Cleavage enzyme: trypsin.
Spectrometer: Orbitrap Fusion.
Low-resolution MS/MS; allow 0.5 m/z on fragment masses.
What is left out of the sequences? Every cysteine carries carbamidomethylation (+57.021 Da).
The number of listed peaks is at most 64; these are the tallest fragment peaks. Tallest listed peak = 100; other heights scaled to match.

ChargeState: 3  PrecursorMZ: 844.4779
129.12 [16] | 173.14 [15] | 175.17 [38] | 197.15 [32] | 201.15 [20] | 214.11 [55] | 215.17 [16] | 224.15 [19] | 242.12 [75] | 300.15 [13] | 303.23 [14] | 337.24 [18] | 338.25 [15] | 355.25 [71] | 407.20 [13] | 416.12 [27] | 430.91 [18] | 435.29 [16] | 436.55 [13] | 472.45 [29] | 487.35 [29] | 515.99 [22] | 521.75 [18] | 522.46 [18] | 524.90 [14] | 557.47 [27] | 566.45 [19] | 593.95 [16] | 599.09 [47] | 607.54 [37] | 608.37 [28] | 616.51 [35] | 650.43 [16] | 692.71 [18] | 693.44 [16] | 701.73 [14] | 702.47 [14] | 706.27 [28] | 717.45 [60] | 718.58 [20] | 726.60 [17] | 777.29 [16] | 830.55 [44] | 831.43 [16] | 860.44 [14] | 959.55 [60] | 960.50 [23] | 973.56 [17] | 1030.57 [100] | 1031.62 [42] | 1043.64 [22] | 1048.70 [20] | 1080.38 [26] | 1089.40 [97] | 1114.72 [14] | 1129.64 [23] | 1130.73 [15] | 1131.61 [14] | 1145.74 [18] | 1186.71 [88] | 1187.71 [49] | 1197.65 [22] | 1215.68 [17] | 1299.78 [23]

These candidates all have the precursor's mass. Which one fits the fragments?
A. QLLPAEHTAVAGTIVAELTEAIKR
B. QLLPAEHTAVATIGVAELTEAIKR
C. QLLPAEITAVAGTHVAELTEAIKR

The answer is QLLPAEHTAVATIGVAELTEAIKR, option B. The matched b and y ions number 19 for A, 23 for B and 17 for C.

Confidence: 0.99
Peak labels: 175.17 = y1, 214.11 = a2, 224.15 = b2-H2O, 242.12 = b2, 303.23 = y2, 337.24 = b3-H2O, 355.25 = b3, 435.29 = b4-NH3, 487.35 = y4, 515.99 = y9++, 566.45 = b11++, 593.95 = y11++, 616.51 = y5, 650.43 = y12++, 717.45 = y6, 718.58 = y6 M+1, 726.60 = y21+++, 830.55 = y7, 831.43 = y7 M+1, 959.55 = y8, 960.50 = y8 M+1, 1030.57 = y9, 1031.62 = y9 M+1, 1043.64 = b10-NH3, 1089.40 = y21++, 1129.64 = y10, 1130.73 = y10 M+1, 1145.74 = y22++, 1186.71 = y11, 1187.71 = y11 M+1, 1215.68 = b12-NH3, 1299.78 = y12